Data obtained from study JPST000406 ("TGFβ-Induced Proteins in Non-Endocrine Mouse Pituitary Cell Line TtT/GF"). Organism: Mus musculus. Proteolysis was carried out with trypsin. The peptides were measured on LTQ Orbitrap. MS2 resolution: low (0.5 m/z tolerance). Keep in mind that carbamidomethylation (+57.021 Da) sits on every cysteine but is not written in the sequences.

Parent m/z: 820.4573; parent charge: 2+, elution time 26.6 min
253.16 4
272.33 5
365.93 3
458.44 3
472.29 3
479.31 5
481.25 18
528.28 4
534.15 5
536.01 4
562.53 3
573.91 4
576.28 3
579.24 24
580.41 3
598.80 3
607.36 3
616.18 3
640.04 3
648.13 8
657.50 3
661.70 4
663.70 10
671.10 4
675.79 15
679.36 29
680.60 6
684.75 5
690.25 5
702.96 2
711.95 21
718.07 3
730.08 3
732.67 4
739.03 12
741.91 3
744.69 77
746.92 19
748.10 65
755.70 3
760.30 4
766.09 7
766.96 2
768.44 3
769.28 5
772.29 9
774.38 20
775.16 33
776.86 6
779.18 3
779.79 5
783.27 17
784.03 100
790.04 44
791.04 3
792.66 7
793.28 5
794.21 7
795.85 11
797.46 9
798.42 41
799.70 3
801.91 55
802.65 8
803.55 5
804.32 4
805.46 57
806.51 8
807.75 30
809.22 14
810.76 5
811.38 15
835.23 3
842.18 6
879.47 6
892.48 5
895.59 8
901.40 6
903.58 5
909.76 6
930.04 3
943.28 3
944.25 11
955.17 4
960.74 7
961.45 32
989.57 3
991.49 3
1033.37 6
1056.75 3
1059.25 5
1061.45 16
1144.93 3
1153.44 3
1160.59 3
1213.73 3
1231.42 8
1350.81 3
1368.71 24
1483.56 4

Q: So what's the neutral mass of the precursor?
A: M = (m/z − 1.00728) × 2 = 1638.900 Da.

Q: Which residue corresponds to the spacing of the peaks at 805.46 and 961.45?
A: A residue mass of 156.10, that of arginine (R), matches the observed gap of 155.99.

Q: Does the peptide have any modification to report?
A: None to report.

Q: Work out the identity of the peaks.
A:
m/z 579.24: y5+
m/z 805.46: y7+
m/z 961.45: y8+
m/z 481.25: y8++
m/z 663.70: y11++
m/z 679.36: b6+
m/z 1061.45: b9+
m/z 1160.59: b10+
m/z 1368.71: b12+
m/z 690.25: y6-H2O+
m/z 811.38: precursor-H2O++
m/z 580.41: y5+ M+1
m/z 806.51: y7+ M+1

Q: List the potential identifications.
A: TVILHDRPEVAHPR - confident

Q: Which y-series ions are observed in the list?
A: y5, y7, y8 and y11.

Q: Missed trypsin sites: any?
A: No, none.